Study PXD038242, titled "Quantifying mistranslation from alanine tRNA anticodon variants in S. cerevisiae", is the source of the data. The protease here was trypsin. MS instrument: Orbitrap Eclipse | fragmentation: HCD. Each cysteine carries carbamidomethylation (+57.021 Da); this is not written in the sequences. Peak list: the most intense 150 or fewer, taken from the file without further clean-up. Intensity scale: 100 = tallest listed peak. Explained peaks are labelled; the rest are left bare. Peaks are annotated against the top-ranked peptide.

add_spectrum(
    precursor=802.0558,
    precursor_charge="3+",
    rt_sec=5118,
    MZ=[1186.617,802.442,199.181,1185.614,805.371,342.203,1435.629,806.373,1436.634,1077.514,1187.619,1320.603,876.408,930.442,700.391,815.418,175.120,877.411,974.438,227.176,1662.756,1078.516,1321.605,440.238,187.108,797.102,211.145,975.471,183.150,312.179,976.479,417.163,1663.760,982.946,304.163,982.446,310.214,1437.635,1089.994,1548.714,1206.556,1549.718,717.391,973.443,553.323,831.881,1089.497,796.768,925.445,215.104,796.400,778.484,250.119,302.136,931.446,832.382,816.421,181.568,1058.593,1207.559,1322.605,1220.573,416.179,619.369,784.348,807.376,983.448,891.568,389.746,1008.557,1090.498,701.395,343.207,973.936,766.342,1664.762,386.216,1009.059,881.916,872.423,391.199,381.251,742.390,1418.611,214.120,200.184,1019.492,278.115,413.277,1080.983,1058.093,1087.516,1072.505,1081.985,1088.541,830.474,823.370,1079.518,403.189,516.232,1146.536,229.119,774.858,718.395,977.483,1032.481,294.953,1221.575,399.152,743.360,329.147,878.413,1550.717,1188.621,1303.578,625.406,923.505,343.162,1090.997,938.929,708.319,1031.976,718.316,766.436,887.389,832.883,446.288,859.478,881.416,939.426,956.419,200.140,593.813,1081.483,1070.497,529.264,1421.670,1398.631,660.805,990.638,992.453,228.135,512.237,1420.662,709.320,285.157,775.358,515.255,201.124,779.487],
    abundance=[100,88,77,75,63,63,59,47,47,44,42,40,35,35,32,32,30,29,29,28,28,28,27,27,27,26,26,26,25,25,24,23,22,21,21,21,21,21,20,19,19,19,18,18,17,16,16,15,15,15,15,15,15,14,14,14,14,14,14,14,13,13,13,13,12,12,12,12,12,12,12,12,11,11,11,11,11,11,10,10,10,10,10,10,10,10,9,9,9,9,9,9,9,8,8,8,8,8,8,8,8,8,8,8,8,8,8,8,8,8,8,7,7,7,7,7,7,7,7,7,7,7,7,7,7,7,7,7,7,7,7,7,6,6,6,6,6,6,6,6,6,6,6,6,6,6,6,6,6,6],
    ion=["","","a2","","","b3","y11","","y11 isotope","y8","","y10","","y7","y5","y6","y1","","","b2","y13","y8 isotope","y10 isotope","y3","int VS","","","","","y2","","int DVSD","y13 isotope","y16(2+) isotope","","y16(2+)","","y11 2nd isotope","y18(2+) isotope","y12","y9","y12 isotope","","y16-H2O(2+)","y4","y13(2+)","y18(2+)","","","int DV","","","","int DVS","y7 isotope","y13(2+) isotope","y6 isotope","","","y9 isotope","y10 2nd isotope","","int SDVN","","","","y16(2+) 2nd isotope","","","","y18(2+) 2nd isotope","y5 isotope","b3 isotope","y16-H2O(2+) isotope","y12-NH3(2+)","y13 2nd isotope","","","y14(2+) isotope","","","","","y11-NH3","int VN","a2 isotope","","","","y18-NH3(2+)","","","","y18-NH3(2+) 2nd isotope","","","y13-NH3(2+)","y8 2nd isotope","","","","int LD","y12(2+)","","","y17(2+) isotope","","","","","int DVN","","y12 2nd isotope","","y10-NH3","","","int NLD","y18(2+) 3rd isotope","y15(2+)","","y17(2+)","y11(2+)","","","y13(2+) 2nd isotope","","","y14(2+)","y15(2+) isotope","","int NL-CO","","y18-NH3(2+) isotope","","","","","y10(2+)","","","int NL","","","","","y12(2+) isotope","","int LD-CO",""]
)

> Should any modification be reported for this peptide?
No.

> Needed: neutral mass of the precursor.
Subtract 1.00728 from the m/z and multiply the result by 3: 2403.146 Da.

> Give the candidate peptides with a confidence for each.
ILDVSDVNLDNEFDDFLQHR
Conf.: 0.99
Probable co-eluting peptide: NYINDNGLSLIPLVAPSTTDER (3+), giving b2 278.115, y2 304.163, b3 391.199, y6 708.319, y7 805.371, y8 876.408, y9 975.471, y11 1185.614